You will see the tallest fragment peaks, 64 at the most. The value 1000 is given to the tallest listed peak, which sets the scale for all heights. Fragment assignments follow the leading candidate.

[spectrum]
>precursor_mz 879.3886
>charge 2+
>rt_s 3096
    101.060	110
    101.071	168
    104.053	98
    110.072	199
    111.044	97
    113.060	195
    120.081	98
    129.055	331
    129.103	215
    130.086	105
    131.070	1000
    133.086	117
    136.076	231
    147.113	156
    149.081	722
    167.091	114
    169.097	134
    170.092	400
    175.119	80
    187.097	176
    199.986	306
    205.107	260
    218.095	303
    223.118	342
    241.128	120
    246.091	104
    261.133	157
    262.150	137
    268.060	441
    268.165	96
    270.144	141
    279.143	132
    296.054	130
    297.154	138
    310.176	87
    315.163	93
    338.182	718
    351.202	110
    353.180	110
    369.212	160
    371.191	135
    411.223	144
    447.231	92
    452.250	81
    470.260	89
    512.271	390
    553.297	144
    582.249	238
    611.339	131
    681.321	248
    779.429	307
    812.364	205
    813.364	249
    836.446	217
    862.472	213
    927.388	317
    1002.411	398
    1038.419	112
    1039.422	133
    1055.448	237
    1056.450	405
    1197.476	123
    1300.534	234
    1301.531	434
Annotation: 175.119 (y1), 338.182 (y2), 582.249 (y4), 681.321 (y5), 812.364 (y6), 927.388 (y7), 1055.448 (y8), 1300.534 (y10), 1038.419 (y8-NH3), 101.071 (immonium Q), 104.053 (immonium M), 136.076 (immonium Y), 1039.422 (y8-NH3 13C)
Best candidate: SELKNMQDMVEDYR
P(correct): 0.99
Calculated monoisotopic mass: 1756.7760 Da; Bond coverage: 8 of 13; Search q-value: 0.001; Protein match: Keratin, type II cytoskeletal 1 (KRT1, P04264); Position in protein: 254-267; Protein's organism: Homo sapiens; Precursor neutral mass: 1756.763 Da; Peptide ends: one end was not made by the enzyme

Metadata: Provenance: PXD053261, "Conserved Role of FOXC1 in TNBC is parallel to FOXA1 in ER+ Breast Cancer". Species sampled: Homo sapiens. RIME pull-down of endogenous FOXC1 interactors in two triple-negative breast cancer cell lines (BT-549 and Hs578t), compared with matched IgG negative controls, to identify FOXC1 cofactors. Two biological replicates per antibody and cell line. Experimental condition: strain: BT-549; material: cells (chromatin lysate); health: triple-negative breast cancer; medium: RPMI 1640 with 10% FBS; treatment: anti-FOXC1 pull-down; extract: RIME immunoprecipitation, on-bead tryptic digest. Enzyme used for proteolysis: trypsin. How were the spectra acquired? On Q Exactive HF, using HCD.